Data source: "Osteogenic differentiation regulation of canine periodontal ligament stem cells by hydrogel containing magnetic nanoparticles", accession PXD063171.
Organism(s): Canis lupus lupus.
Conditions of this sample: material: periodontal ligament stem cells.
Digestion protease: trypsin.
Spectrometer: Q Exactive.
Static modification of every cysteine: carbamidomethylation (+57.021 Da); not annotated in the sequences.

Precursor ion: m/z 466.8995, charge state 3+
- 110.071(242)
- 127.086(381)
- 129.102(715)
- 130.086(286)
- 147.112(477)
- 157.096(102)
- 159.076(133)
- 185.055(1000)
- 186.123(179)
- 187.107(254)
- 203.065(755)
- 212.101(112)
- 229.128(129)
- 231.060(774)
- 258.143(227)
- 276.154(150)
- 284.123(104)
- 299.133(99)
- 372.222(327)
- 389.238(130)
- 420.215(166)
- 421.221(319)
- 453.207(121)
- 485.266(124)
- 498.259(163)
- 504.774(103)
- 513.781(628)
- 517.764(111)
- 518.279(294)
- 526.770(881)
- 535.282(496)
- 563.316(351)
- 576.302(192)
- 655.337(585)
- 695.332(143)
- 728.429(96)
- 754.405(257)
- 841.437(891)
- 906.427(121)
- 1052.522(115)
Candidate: DDVGK[+43.0058]SVHELEK - 75%; else [+43.0058]-DDVGKSVHELEK - 10%
The site of the modification is ambiguous.
From protein: Myosin-9 (MYH9, Q258K2)
Location: 1514-1525
Protein's organism: Canis lupus
Fragment matches (first sequence):
m/z 110.071: Imm-H
m/z 129.102: y1-H2O
m/z 130.086: y1-NH3
m/z 147.112: y1
m/z 157.096: internal VG
m/z 187.107: internal SV
m/z 203.065: a2
m/z 229.128: internal GK[+43.0058]
m/z 231.060: b2
m/z 258.143: y2-H2O
m/z 276.154: y2
m/z 389.238: y3
m/z 421.221: y7++
m/z 453.207: internal SVHE
m/z 498.259: y8-NH3++
m/z 518.279: y4
m/z 526.770: y9-NH3++
m/z 535.282: y9++
m/z 576.302: y10-NH3++
m/z 655.337: y5
m/z 754.405: y6
m/z 841.437: y7
m/z 1052.522: y9-NH3